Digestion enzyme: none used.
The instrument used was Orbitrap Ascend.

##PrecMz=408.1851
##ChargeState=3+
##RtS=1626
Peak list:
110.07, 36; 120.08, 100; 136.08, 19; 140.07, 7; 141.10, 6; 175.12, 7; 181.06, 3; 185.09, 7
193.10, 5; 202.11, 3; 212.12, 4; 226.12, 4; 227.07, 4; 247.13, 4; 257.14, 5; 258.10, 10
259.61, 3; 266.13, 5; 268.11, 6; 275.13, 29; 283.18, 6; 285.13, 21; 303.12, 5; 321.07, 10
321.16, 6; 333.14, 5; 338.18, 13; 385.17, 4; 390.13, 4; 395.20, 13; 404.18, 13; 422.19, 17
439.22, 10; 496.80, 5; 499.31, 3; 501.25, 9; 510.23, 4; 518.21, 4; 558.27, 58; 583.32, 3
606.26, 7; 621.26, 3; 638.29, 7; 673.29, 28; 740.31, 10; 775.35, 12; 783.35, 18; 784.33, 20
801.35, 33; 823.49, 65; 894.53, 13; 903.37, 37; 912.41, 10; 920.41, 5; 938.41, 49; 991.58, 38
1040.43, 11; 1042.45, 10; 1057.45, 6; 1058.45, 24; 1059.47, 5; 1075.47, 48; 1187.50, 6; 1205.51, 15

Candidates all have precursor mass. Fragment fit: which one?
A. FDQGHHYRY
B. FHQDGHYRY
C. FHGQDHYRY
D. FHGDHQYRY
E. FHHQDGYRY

The answer is E. Ion matches (b and y): 4 for A, 5 for B, 5 for C, 5 for D and 10 for E.

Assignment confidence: 99%
Matched peaks:
  110.07 immonium H
  120.08 immonium F
  136.08 immonium Y
  247.13 internal-HH-28
  257.14 a2
  266.13 internal-HQ
  275.13 internal-HH
  285.13 b2
  321.16 y2-17
  333.14 b5^2+
  338.18 y2
  404.18 b3-18
  422.19 b3
  501.25 y3
  518.21 internal-HHQD
  558.27 y4
  673.29 y5
  783.35 y6-18
  784.33 y6-17
  801.35 y6
  920.41 y7-18
  938.41 y7
  1058.45 y8-17
  1075.47 y8